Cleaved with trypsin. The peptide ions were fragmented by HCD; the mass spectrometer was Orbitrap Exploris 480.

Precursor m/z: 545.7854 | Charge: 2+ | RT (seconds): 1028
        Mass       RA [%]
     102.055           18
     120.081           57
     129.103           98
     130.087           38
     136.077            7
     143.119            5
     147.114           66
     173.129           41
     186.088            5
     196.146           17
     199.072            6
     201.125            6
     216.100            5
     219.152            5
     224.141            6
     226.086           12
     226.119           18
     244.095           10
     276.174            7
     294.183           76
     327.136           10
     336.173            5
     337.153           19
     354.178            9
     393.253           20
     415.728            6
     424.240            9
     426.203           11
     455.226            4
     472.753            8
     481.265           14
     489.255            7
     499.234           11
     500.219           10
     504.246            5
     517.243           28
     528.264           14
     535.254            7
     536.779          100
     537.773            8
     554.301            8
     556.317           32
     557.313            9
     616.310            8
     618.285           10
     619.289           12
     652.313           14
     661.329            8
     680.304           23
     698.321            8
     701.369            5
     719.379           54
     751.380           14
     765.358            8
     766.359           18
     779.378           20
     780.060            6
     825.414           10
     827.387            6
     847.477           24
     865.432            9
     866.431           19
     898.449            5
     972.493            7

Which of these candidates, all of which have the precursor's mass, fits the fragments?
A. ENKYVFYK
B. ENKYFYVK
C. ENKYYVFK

C, i.e. ENKYYVFK. Looking at matched b and y ions, we get 8 for A, 8 for B and 11 for C.

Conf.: 99%
Annotated peaks:
536.779  prec-H2O²⁺
129.103  y1-H2O
294.183  y2
147.114  y1
120.081  imm(F)
719.379  y5
130.087  y1-NH3
556.317  y4
517.243  b4-H2O
847.477  y6
680.304  b5-H2O
779.378  b6-H2O
393.253  y3
102.055  a1
481.265  y7²⁺
226.086  b2-H2O
426.203  int. YYV
244.095  b2
327.136  int. YY
354.178  b3-H2O
424.240  y6²⁺
554.301  int. KYYV
472.753  y7-NH3²⁺
698.321  b5
535.254  b4
136.077  imm(Y)
276.174  y2-H2O
415.728  y6-NH3²⁺
216.100  a2